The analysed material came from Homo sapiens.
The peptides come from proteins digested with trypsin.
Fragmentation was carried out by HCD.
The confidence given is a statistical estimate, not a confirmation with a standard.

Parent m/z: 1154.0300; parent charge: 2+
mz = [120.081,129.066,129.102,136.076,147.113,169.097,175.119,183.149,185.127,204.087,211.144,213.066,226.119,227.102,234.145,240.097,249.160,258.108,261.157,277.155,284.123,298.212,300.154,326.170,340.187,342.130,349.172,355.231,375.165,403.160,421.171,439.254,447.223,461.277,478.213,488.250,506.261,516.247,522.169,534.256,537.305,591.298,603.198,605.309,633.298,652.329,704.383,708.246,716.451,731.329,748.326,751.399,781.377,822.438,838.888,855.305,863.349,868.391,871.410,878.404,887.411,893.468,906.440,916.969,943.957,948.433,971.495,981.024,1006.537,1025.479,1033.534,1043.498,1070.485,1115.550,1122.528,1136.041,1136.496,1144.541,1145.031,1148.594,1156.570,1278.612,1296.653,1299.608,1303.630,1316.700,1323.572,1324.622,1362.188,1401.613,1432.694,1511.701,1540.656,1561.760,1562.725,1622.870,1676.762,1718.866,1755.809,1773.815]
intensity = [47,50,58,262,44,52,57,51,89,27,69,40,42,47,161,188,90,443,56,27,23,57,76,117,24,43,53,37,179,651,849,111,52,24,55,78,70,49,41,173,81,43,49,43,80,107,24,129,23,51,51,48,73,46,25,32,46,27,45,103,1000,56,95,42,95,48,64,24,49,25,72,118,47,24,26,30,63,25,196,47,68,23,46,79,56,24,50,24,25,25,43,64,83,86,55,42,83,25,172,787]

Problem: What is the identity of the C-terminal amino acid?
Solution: Lysine (K)

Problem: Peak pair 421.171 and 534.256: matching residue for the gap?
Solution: Delta = 113.085; match: leucine or isoleucine (L/I) (residue mass 113.084).

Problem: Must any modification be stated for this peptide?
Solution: Yes. Present: deamidation on N6.

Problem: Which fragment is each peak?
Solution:
y1 147.113
y2 234.145
y3 349.172
y4 478.213
y5 591.298
y6 704.383
y8 906.440
y9 1043.498
y11^2 652.329
y12 1432.694
y13^2 781.377
y14 1676.762
y14^2 838.888
y15 1773.815
y15^2 887.411
y16^2 943.957
y17^2 1025.479
b2 258.108
b3 421.171
b4 534.256
y1-18 129.102
y15-18 1755.809
y15-18^2 878.404
b2-18 240.097
b3-18 403.160
b4-18 516.247
a4 506.261
precursor-18^2 1145.031
internal IP-28 183.149
internal IP 211.144
internal YI-28 249.160
internal FL 261.157
internal YI 277.155
internal IPN(deam) 326.170
internal PN(deam)E 342.130
immonium F 120.081
immonium Y 136.076

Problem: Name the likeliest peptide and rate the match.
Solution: EQYIPN(deam)EEFLHSDLLEDSK (probable)